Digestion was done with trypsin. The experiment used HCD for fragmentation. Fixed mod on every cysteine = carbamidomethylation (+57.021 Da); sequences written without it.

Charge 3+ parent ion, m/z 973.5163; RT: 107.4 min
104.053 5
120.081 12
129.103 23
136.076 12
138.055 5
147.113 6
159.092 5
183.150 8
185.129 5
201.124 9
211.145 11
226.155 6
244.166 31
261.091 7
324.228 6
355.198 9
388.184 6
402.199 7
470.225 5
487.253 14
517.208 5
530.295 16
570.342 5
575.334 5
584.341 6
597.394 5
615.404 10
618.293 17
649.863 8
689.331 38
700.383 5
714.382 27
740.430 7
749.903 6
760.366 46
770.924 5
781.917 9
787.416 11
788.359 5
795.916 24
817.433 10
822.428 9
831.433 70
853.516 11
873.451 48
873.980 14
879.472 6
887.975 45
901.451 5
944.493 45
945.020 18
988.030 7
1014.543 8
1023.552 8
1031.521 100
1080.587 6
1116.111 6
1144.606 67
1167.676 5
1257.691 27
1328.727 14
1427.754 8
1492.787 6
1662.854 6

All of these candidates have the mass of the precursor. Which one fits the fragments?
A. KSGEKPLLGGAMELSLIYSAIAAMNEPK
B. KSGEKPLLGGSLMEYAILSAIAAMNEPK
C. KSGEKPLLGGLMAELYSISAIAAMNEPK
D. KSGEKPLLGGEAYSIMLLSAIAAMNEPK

Option B: KSGEKPLLGGSLMEYAILSAIAAMNEPK. Totals of matched b and y ions: 16 for A, 26 for B, 17 for C and 19 for D.

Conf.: 99%
Peak labels: 104.053: immonium M; 129.103: y1-H2O; 136.076: immonium Y; 147.113: y1; 183.150: internal PL-CO; 185.129: internal AI; 201.124: internal SL; 211.145: internal PL; 226.155: y2-H2O; 244.166: y2; 261.091: internal ME; 324.228: internal PLL; 355.198: y3-H2O; 402.199: b4; 470.225: y4-NH3; 487.253: y4; 530.295: b5; 575.334: b12-H2O++; 584.341: b12++; 618.293: y5; 649.863: b13++; 689.331: y6; 714.382: b14++; 740.430: b7; 760.366: y7; 795.916: b15++; 822.428: b16-H2O++; 831.433: b16++; 853.516: b8; 873.451: y8; 887.975: b17++; 944.493: y9; 988.030: b19++; 1014.543: b20-H2O++; 1023.552: b20++; 1031.521: y10; 1144.606: y11; 1167.676: b12; 1257.691: y12; 1328.727: y13; 1427.754: b14